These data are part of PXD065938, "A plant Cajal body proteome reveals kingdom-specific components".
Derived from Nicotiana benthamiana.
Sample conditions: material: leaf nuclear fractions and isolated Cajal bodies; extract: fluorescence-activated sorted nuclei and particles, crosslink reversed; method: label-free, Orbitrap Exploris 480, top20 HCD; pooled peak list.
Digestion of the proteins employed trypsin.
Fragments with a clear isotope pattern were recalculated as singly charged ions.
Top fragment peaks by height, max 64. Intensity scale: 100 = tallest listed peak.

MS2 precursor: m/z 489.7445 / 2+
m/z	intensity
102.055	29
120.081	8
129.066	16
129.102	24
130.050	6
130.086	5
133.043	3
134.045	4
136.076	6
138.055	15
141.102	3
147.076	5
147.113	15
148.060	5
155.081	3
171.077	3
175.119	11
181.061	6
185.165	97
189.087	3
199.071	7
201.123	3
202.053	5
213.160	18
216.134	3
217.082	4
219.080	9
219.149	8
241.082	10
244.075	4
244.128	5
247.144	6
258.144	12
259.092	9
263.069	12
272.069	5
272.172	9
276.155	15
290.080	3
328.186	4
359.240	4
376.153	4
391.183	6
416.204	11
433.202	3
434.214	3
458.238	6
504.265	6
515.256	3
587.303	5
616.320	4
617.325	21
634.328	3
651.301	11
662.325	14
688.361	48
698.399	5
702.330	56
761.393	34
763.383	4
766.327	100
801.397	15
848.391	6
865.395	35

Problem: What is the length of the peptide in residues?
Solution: 8 residues long.

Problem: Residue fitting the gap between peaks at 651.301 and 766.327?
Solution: A gap of 115.026 fits aspartate (D), residue mass 115.027.

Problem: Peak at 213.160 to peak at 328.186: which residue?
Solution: That is a gap of 115.026, so it matches aspartate (D) (residue mass 115.027).

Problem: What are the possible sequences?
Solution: LVDM[+15.9949]LDEK, probability 99%

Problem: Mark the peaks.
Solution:
147.11,y1
276.16,y2
391.18,y3
504.27,y4
651.30,y5
766.33,y6
865.40,y7
433.20,y7 2+
213.16,b2
328.19,b3
129.10,y1-H2O
130.09,y1-NH3
258.14,y2-H2O
587.30,y5-CH4SO
702.33,y6-CH4SO
801.40,y7-CH4SO
185.17,a2
376.15,int DM[+15.9949]L
102.06,Imm-E

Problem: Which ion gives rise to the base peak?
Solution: m/z 766.327 = y6; the last 6 residues (DMLDEK), charge 1+.

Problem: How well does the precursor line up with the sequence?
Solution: The theoretical value, m/z 489.7443, yields a relative error of +0.5 ppm.